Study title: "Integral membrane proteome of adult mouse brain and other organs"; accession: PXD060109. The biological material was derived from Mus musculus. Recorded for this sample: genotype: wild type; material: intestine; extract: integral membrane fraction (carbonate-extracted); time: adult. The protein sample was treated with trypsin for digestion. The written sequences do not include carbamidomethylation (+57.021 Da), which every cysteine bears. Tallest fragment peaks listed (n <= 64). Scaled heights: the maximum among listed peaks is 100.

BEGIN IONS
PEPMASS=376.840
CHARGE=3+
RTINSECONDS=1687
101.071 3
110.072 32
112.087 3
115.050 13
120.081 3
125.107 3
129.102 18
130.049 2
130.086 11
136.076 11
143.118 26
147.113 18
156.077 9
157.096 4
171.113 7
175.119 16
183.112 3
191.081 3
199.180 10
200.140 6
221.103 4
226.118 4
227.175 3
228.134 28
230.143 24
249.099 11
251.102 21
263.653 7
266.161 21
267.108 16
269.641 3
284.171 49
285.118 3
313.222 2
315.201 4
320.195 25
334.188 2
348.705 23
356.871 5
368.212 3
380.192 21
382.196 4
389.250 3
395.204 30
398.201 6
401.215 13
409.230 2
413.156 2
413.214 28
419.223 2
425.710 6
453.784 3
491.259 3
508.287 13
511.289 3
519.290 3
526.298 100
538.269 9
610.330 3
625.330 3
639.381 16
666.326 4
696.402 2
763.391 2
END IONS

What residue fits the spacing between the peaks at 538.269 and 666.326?
The gap equals 128.057 and corresponds to glutamine (Q), which has a residue mass of 128.059.

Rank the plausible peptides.
DYSPQHPER, 99%

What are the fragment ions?
m/z 175.119: y1
m/z 401.215: y3
m/z 538.269: y4
m/z 269.641: y4++
m/z 666.326: y5
m/z 763.391: y6
m/z 382.196: y6++
m/z 425.710: y7++
m/z 251.102: a2
m/z 101.071: immonium Q
m/z 110.072: immonium H
m/z 112.087: immonium R-NH3
m/z 136.076: immonium Y

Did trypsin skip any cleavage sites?
No missed cleavages.